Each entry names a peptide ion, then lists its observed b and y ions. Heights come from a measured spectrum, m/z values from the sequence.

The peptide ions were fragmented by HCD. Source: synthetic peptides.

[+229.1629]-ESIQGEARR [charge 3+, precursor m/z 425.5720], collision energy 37
175.119:410 y1 | 201.632:260 y3++ | 294.664:50 y5++
331.220:90 y2 | 358.694:50 y6++ | 359.213:280 b1
402.257:70 y3 | 415.236:30 y7++ | 446.245:999 b2
458.752:180 y8++ | 550.799:80 b8++ | 559.329:370 b3
588.321:150 y5 | 687.387:80 b4 | 716.380:70 y6
744.409:70 b5 | 829.464:20 y7 | 873.452:80 b6
916.496:30 y8 | 944.489:20 b7

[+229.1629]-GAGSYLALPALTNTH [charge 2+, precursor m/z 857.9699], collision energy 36
156.077:999 y1 | 257.124:360 y2 | 287.192:50 b1
358.229:70 b2 | 371.167:170 y3 | 415.250:50 b3
472.215:200 y4 | 502.282:170 b4 | 585.299:70 y5
656.336:20 y6 | 665.346:420 b5 | 753.389:160 y7
778.430:549 b6 | 866.473:20 y8 | 962.551:759 b8
1059.604:20 b9 | 1130.641:90 b10 | 1243.725:40 b11
1344.772:10 b12

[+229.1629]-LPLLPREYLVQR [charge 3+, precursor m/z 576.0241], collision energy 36
175.119:500 y1 | 343.254:642 b1 | 460.318:71 b6++
515.330:71 y4 | 524.839:71 b7++ | 530.799:143 y8++
553.391:642 b3 | 606.371:214 b8++ | 662.913:428 b9++
666.475:285 b4 | 678.393:214 y5 | 692.409:999 y11++
712.447:428 b10++ | 776.477:285 b11++ | 807.436:214 y6